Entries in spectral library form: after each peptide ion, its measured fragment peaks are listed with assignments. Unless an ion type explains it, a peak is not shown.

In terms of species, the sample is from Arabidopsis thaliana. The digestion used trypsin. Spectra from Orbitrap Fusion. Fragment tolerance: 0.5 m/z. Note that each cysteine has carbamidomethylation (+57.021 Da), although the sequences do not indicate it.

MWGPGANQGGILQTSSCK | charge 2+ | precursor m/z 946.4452
m/z = 290.2 rel_int = 157 ann = a2 or y2-NH3
m/z = 307.3 rel_int = 80 ann = y2
m/z = 318.2 rel_int = 71 ann = b2
m/z = 375.3 rel_int = 55 ann = b3
m/z = 394.3 rel_int = 102 ann = y3
m/z = 481.3 rel_int = 118 ann = y4
m/z = 572.4 rel_int = 53 ann = a6
m/z = 582.4 rel_int = 217 ann = y5 or b6-H2O
m/z = 600.4 rel_int = 78 ann = b6
m/z = 693.5 rel_int = 51 ann = y6-NH3
m/z = 710.5 rel_int = 172 ann = y6
m/z = 759.6 rel_int = 784 ann = y15++
m/z = 788.2 rel_int = 999 ann = y16++
m/z = 823.5 rel_int = 212 ann = y7
m/z = 881.2 rel_int = 138 ann = y17++
m/z = 937.8 rel_int = 181 ann = prec-H2O++
m/z = 993.7 rel_int = 97 ann = y9
m/z = 1050.6 rel_int = 266 ann = y10
m/z = 1161.7 rel_int = 54 ann = y11-NH3
m/z = 1178.6 rel_int = 98 ann = y11
m/z = 1179.7 rel_int = 79 ann = y11 isotope
m/z = 1292.8 rel_int = 200 ann = y12
m/z = 1480.8 rel_int = 78 ann = b15-H2O
m/z = 1574.9 rel_int = 92 ann = y16
m/z = 1575.9 rel_int = 57 ann = y16 isotope
Confidence in the match: 0.99

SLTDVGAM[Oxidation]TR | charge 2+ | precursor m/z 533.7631
m/z = 173.3 rel_int = 999 ann = a2
m/z = 175.2 rel_int = 192 ann = y1
m/z = 201.2 rel_int = 671 ann = b2
m/z = 302.3 rel_int = 149 ann = b3
m/z = 325.7 rel_int = 98 ann = y6++
m/z = 399.3 rel_int = 122 ann = b4-H2O
m/z = 417.3 rel_int = 225 ann = b4
m/z = 494.3 rel_int = 156 ann = y4
m/z = 498.4 rel_int = 154 ann = b5-H2O
m/z = 516.4 rel_int = 285 ann = b5
m/z = 524.7 rel_int = 590 ann = prec-H2O++
m/z = 551.3 rel_int = 958 ann = y5
m/z = 650.4 rel_int = 443 ann = y6
m/z = 651.4 rel_int = 128 ann = y6 isotope
m/z = 765.4 rel_int = 345 ann = y7
m/z = 766.4 rel_int = 157 ann = y7 isotope
m/z = 866.5 rel_int = 769 ann = y8
m/z = 867.5 rel_int = 335 ann = y8 isotope
Confidence in the match: 0.99

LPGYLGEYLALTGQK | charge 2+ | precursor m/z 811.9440
m/z = 129.2 rel_int = 588 ann = y1-H2O
m/z = 136.1 rel_int = 767 ann = imm Y
m/z = 147.2 rel_int = 493 ann = y1
m/z = 183.2 rel_int = 434 ann = a2
m/z = 332.2 rel_int = 354 ann = y3
m/z = 403.3 rel_int = 731 ann = a4
m/z = 431.3 rel_int = 682 ann = b4
m/z = 433.3 rel_int = 371 ann = y4
m/z = 546.3 rel_int = 548 ann = y5
m/z = 617.5 rel_int = 490 ann = y6
m/z = 730.5 rel_int = 489 ann = y7
m/z = 755.4 rel_int = 999 ann = y14++
m/z = 802.9 rel_int = 980 ann = prec-H2O++
m/z = 1022.6 rel_int = 468 ann = y9
m/z = 1079.7 rel_int = 971 ann = y10
m/z = 1192.7 rel_int = 640 ann = y11
m/z = 1193.8 rel_int = 346 ann = y11 isotope
m/z = 1412.9 rel_int = 374 ann = y13
Confidence in the match: 0.99